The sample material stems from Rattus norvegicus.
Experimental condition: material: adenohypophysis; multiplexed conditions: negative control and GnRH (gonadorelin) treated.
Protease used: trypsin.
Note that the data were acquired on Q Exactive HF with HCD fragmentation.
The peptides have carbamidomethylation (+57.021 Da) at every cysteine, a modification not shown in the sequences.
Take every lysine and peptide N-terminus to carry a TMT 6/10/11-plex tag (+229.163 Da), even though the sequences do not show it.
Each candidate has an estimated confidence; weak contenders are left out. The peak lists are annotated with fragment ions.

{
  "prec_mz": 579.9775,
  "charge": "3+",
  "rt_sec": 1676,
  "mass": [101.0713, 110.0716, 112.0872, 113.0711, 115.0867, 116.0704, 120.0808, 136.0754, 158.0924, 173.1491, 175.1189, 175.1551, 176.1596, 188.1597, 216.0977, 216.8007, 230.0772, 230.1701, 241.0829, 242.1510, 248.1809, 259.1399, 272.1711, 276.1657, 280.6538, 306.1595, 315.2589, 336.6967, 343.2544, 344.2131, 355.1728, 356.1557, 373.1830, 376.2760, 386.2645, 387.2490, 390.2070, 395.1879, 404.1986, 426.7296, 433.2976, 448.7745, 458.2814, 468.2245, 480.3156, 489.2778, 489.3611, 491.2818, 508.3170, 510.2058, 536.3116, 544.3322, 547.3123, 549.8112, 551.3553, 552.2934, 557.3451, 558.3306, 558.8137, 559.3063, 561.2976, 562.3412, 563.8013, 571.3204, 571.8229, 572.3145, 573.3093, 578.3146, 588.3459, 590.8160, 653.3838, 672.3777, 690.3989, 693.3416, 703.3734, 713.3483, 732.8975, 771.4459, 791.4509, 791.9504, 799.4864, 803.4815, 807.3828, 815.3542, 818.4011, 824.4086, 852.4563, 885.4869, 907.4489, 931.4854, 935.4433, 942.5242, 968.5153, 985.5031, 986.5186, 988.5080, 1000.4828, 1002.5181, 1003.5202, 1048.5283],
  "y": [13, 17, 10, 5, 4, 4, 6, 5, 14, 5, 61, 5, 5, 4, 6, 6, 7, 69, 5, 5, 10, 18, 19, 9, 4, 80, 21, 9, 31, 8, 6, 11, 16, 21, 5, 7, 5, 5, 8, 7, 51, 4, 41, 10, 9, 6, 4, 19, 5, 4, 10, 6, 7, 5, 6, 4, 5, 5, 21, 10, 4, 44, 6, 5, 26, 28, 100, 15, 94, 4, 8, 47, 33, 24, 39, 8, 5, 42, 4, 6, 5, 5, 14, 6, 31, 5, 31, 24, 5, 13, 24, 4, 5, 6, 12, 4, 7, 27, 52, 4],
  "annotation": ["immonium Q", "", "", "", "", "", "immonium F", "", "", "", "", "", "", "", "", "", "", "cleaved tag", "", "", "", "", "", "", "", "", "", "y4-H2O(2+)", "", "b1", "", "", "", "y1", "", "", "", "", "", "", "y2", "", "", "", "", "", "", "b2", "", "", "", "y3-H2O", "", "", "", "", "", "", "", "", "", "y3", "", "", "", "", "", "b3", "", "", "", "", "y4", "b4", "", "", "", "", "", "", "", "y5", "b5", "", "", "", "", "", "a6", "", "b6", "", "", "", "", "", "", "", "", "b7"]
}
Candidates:
  NFSDNQLQEGK (confidence 99%)
Calculated mass: 1736.9099 Da | Error: +0.4 ppm | Intensity explained: 23% | Bonds covered: 10 of 10 | Protein: Transgelin-2 (Tagln2, Q5XFX0) | Taxon: Rattus norvegicus | Measured neutral mass: 1736.911 Da | Order not fixed by the main ion series: none
Likely interfering peptide: IDDVVNTR (2+, m/z 580.83): y1 175.1189, y2 276.1657, y3 390.2070, b2 458.2814, y4 489.2778, b3 573.3093, y5 588.3459, b4 672.3777, y6 703.3734, b5 771.4459, y7 818.4011, b6 885.4869